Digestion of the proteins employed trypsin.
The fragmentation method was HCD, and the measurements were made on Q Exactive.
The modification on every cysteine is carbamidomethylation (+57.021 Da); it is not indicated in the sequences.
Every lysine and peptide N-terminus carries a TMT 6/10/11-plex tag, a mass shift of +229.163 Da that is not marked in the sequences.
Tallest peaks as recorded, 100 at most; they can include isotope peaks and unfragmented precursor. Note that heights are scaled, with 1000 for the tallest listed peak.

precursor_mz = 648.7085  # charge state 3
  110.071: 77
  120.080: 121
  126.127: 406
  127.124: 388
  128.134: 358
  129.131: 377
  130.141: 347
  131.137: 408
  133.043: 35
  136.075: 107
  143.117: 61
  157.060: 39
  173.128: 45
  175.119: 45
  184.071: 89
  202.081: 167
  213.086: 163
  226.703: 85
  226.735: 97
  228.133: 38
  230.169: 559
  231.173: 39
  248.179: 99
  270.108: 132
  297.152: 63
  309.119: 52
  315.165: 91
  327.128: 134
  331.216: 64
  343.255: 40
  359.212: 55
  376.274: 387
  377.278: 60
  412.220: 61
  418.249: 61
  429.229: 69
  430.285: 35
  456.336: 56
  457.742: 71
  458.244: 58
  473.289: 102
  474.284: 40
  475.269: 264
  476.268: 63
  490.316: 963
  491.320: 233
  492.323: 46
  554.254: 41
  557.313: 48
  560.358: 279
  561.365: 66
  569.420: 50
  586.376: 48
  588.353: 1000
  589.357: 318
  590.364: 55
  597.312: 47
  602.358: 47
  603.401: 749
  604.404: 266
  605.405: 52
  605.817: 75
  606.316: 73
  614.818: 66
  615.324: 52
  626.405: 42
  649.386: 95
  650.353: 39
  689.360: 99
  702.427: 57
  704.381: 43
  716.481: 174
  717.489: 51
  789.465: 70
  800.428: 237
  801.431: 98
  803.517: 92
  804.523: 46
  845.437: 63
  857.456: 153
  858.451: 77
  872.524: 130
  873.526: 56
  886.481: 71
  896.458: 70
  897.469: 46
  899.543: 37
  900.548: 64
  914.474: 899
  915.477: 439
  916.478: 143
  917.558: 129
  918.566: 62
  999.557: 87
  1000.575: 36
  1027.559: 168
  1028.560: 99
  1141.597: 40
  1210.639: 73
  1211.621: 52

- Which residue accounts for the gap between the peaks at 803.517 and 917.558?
  It works out to 114.041, which fits asparagine (N) (residue mass 114.043).

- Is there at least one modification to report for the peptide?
  None.

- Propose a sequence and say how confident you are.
  1. TSGLPDGGINSLINK	0.99

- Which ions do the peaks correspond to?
  126.127 reporter; 127.124 reporter; 128.134 reporter; 129.131 reporter; 130.141 reporter; 131.137 reporter; 184.071 internal-NS-H2O; 202.081 internal-NS; 213.086 internal-PD; 228.133 internal-IN; 230.169 whole tag; 231.173 whole tag 13C; 270.108 internal-PDG; 297.152 internal-INS-H2O; 315.165 internal-INS; 327.128 internal-PDGG; 331.216 b1; 376.274 y1; 377.278 y1 13C; 418.249 b2; 473.289 y2-NH3; 475.269 b3; 476.268 b3 13C; 490.316 y2; 491.320 y2 13C; 492.323 y2 13C2; 554.254 internal-PDGGIN; 560.358 a4; 561.365 a4 13C; 586.376 y3-NH3; 588.353 b4; 589.357 b4 13C; 590.364 b4 13C2; 603.401 y3; 604.404 y3 13C; 605.405 y3 13C2; 716.481 y4; 717.489 y4 13C; 800.428 b6; 801.431 b6 13C; 803.517 y5; 804.523 y5 13C; 857.456 b7; 858.451 b7 13C; 886.481 a8; 896.458 b8-H2O; 897.469 b8-H2O 13C; 899.543 y6-H2O; 914.474 b8; 915.477 b8 13C; 916.478 b8 13C2; 917.558 y6; 918.566 y6 13C; 999.557 a9; 1000.575 a9 13C; 1027.559 b9; 1028.560 b9 13C; 1141.597 b10

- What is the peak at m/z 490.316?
  m/z: 490.316 | Ion: y2 | Description: the last 2 residues (NK), charge 1+